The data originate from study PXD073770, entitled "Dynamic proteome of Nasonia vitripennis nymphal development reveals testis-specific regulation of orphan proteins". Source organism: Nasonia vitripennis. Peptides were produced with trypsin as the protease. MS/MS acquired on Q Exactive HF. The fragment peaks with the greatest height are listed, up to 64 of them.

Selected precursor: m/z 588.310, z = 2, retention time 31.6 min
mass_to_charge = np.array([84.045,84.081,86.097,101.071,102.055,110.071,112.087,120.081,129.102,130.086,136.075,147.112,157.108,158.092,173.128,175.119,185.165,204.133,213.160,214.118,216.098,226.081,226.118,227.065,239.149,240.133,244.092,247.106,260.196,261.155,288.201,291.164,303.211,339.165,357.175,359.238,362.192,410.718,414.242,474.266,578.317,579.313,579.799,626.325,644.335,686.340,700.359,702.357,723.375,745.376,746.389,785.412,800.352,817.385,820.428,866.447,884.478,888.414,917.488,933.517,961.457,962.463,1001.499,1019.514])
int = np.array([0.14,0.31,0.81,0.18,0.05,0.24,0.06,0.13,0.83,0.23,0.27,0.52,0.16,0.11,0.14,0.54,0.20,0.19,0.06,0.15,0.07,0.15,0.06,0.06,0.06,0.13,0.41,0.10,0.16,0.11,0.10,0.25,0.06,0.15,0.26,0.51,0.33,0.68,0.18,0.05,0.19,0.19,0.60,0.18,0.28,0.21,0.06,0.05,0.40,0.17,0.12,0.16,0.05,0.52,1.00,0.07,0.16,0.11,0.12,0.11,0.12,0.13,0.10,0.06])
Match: RGVYPEDALR
Match confidence: 99%
Calculated monoisotopic mass: 1174.6095 Da; Backbone bonds with an ion: 6 of 9; Protein match: MICOS complex subunit MIC60 (100123668, A0A7M7LUE4); Neutral mass: 1174.605 Da
Peaks accounted for: 175.119 -> y1 | 288.201 -> y2 | 359.238 -> y3 | 474.266 -> y4 | 700.359 -> y6 | 1019.514 -> y9 | 702.357 -> b6 | 817.385 -> b7 | 888.414 -> b8 | 1001.499 -> b9 | 157.108 -> y1-18 | 158.092 -> y1-17 | 800.352 -> b7-17 | 579.313 -> precursor-18^2 | 579.799 -> precursor-17^2 | 84.045 -> Imm-E-18 | 86.097 -> Imm-L/I | 102.055 -> Imm-E | 112.087 -> Imm-R-17 | 136.075 -> Imm-Y
Probably co-isolated: QDLPPPDAAPR (2+), giving 244.092 -> b2 | 357.175 -> b3 | 414.242 -> y4 | 626.325 -> y6 | 723.375 -> y7 | 820.428 -> y8 | 933.517 -> y9